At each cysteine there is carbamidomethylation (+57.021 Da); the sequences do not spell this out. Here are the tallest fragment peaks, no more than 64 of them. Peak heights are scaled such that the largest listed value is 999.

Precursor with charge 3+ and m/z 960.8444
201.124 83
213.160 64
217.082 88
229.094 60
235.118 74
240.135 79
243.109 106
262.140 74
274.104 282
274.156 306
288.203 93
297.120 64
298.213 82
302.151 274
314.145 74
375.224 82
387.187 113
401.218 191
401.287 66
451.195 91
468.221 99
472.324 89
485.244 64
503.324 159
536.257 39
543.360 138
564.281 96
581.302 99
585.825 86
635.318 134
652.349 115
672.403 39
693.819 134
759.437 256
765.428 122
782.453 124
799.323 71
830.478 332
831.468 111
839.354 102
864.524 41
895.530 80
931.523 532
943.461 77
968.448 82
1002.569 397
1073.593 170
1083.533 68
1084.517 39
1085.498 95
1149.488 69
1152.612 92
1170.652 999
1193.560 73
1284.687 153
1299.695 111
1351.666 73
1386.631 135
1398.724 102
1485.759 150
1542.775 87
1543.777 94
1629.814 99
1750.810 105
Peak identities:
- y2 +LR, 288.203
- y3 +L, 401.287
- y4 +A, 472.324
- y5 +A, 543.360
- y6 +E, 672.403
- y7 +S, 759.437
- y8 +A, 830.478
- y9 +T, 931.523
- y10 +A, 1002.569
- y11 +A, 1073.593
- y12 +P, 1170.652
- y12++, 585.825
- y13 +N, 1284.687
- y14 +N, 1398.724
- y15 +S, 1485.759
- b3 +GNA, 243.109
- b4 +A, 314.145
- b5 +K[Carbamyl], 485.244
- b8 +IAI, 782.453
- b9 +I, 895.530
- b4-NH3, 297.120
- b5-NH3, 468.221
- b6-NH3, 581.302
- b7-NH3, 652.349
- b8-NH3, 765.428
- internal-VT, 201.124
- internal-IV, 213.160
- internal-TD, 217.082
- internal-NN, 229.094
- internal-PAA, 240.135
- internal-TDG, 274.104
- internal-IAI, 298.213
Suggested sequence: GNAAK[Carbamyl]IAIIVTDGQSNNPAATASEAALLR
Reliability: 90%
Theoretical neutral mass: 2879.5101 Da; Error: +0.4 ppm; Intensity explained: 61%; Backbone bonds with an ion: 19 of 28; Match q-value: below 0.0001; Protein: Uncharacterized protein (DPMN_176532, A0A9D4E9N2); Protein positions: 402-430; Order taken from the database: G1-A3, I6-I8, V10-Q14, L28-R29

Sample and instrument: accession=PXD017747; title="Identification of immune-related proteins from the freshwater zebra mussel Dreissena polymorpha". Taxonomy: Dreissena polymorpha. enzyme=trypsin. The instrument used was Q Exactive HF.